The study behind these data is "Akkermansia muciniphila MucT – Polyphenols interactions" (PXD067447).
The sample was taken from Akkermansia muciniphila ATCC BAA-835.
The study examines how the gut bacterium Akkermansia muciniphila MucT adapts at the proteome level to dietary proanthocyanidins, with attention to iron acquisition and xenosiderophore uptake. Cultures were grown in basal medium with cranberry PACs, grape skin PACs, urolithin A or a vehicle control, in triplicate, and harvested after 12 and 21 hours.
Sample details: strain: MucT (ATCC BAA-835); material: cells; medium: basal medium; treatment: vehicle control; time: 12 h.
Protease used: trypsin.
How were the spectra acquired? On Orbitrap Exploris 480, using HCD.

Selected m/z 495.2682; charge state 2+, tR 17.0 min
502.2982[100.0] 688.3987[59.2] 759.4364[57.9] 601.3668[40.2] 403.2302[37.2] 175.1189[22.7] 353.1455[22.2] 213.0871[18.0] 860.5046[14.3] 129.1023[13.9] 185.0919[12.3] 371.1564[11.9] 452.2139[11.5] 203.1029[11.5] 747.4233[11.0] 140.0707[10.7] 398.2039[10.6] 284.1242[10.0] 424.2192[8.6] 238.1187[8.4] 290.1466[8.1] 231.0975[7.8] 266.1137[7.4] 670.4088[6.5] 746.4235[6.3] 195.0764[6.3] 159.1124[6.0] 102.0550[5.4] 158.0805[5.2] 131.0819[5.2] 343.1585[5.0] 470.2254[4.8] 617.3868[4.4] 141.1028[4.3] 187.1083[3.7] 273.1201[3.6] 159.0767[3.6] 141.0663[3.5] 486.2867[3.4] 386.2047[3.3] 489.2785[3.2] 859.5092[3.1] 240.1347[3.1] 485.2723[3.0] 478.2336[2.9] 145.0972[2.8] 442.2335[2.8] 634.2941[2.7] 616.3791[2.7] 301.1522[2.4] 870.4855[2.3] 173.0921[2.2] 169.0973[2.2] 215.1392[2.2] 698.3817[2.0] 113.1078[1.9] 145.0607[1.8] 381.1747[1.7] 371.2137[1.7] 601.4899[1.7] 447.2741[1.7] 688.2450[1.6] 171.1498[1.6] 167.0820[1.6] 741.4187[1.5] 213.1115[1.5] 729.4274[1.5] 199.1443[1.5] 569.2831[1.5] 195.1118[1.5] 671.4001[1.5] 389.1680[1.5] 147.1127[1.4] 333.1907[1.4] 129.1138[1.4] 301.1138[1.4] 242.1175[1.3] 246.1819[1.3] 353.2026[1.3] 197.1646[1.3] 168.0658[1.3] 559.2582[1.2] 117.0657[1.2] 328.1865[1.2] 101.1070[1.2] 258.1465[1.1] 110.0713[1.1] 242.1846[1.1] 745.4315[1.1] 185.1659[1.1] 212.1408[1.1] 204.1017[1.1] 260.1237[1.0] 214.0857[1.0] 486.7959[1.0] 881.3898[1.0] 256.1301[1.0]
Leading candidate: ETASVVLDR (confidence 99%)
Formula: C41H72N12O16
Theoretical neutral mass: 988.5189 Da
Matched intensity: 65%
Backbone bonds with an ion: 7 of 8
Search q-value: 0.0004
Species: Akkermansia muciniphila
Precursor neutral mass: 988.522 Da
Order not shown by the fragments: E1-T2
Labelled peaks: y4 (502.2982) | y6 (688.3987) | y7 (759.4364) | y5 (601.3668) | y3 (403.2302) | y1 (175.1189) | b2-H2O (213.0871) | b4-H2O (371.1564) | a2 (203.1029) | b3-H2O (284.1242) | y2 (290.1466) | b2 (231.0975) | internal SV-CO (159.1124) | a1 (102.0550) | internal AS-CO (131.0819) | b5-H2O (470.2254) | internal SV (187.1083) | y2-NH3 (273.1201) | internal AS (159.0767) | internal AS-H2O (141.0663) | y3-NH3 (386.2047) | internal ASV-H2O (240.1347) | y4-NH3 (485.2723) | internal TA-CO (145.0972) | internal TA (173.0921) | internal SV-H2O (169.0973) | y7-H2O++ (371.2137) | internal VV-CO (171.1498) | y7-H2O (741.4187) | internal VV (199.1443) | b4 (389.1680) | immonium R (129.1138) | internal VLD (328.1865) | internal ASV (258.1465) | internal TAS (260.1237)